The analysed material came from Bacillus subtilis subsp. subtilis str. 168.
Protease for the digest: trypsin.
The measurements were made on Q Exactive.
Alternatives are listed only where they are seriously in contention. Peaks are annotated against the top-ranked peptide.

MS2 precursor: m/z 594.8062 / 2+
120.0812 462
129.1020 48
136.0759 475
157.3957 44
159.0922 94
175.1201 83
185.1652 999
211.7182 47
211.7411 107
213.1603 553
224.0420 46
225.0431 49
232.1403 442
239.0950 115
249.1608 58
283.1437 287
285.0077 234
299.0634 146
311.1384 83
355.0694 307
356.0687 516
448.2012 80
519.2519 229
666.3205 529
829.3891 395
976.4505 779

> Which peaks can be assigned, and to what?
175.12 (y1) | 232.14 (y2) | 519.25 (y5) | 666.32 (y6) | 829.39 (y7) | 976.45 (y8) | 213.16 (b2) | 185.17 (a2) | 283.14 (int FY-CO) | 311.14 (int FY) | 120.08 (imm F) | 136.08 (imm Y)

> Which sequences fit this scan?
VIFYFTADGR
Certainty: very high, 99%

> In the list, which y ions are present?
y1, y2, y5, y6, y7 and y8.

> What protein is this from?
Stage 0 sporulation protein YaaT (yaaT, P37541), residues 114 to 123.